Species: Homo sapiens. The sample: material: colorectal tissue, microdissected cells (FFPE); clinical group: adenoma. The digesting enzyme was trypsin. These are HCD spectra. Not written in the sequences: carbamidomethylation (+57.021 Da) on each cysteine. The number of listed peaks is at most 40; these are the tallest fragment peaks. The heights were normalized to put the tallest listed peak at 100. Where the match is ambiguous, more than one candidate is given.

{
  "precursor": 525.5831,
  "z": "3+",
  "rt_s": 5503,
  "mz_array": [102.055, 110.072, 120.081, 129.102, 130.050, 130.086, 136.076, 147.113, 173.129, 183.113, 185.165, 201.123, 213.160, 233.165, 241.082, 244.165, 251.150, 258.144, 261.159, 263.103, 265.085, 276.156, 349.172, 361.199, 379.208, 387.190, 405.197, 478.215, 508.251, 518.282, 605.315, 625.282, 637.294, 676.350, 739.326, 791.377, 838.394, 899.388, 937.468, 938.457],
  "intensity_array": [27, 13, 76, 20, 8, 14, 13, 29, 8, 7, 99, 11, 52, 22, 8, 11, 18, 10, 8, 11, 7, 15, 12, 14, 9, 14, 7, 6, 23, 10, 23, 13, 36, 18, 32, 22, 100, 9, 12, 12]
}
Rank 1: HLQEEFDASLEEK
Confidence: high, 99%
Other contenders: none in contention
Modifications: none; Molecular formula: C68H103N17O26; Theoretical neutral mass: 1573.7260 Da; Precursor error: +0.9 ppm; Matched intensity: 52%; Bonds covered: 11 of 12; Measured neutral mass: 1573.727 Da; Residues whose order the peaks leave open: H1-L2
Labelled peaks: Imm-E = 102.055, Imm-H = 110.072, Imm-F = 120.081, y1-18 = 129.102, y1-17 = 130.086, y1 = 147.113, SL-28 internal = 173.129, SL-18 internal = 183.113, SL internal = 201.123, b2 = 251.150, y2-18 = 258.144, FD internal = 263.103, y2 = 276.156, b3-18 = 361.199, b3 = 379.208, y3-18 = 387.190, y3 = 405.197, b4 = 508.251, y4 = 518.282, y5 = 605.315, b5 = 637.294, y6 = 676.350, y7 = 791.377, b7 = 899.388